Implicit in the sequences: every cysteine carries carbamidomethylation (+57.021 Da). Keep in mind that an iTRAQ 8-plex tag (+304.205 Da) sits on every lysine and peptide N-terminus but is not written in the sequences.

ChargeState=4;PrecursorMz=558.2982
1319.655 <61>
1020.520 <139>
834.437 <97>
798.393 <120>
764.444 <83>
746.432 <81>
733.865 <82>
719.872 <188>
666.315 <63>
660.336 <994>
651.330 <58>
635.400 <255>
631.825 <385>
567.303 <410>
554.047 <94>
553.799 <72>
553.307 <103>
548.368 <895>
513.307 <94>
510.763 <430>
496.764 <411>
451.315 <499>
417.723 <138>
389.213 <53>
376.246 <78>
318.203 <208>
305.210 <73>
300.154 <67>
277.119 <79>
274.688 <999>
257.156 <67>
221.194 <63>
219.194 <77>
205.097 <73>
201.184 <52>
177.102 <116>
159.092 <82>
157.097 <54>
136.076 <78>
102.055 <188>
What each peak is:
- 451.315: y1 +K
- 548.368: y2 +P
- 274.688: y2++
- 635.400: y3 +S
- 318.203: y3++
- 764.444: y4 +E
- 376.246: b1 +A
- 513.307: b2 +H
- 257.156: b2++
- 389.213: b4++ +YT
- 834.437: b5 +G
- 417.723: b5++
- 1020.520: b6 +W
- 510.763: b6++
- 567.303: b7++ +L
- 631.825: b8++ +E
- 1319.655: b9 +G
- 660.336: b9++
- 733.865: b10++ +F
- 798.393: b11++ +E
- 746.432: y4-H2O
- 651.330: b9-H2O++
- 553.799: parent-H2O++++
- 554.047: parent-NH3++++
- 177.102: internal GF-CO
- 205.097: internal GF
- 277.119: internal FE
- 300.154: internal LEG
- 102.055: imm. E
- 136.076: imm. Y
- 159.092: imm. W
- 305.210: intact tag
What it could be:
  AHYTGWLEGFESPK, 99%
Chemical formula: C90[13C]14H152N24[15N]2O28; Calculated mass: 2229.1680 Da; Intensity explained: 88%; Bonds covered: 12 of 13; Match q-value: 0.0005; Taxon: Phaeodactylum tricornutum

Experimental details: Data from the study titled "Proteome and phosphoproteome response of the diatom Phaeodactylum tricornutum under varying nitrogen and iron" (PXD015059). The sample was sourced from Phaeodactylum tricornutum. Trypsin digestion, iTRAQ 8-plex labelling, fractionation, IMAC phosphopeptide enrichment for phospho runs, LC-MS/MS on LTQ Orbitrap Velos or Velos Pro. Sample details: material: cells. Proteolytic enzyme: trypsin. Acquisition was done on LTQ Orbitrap Velos.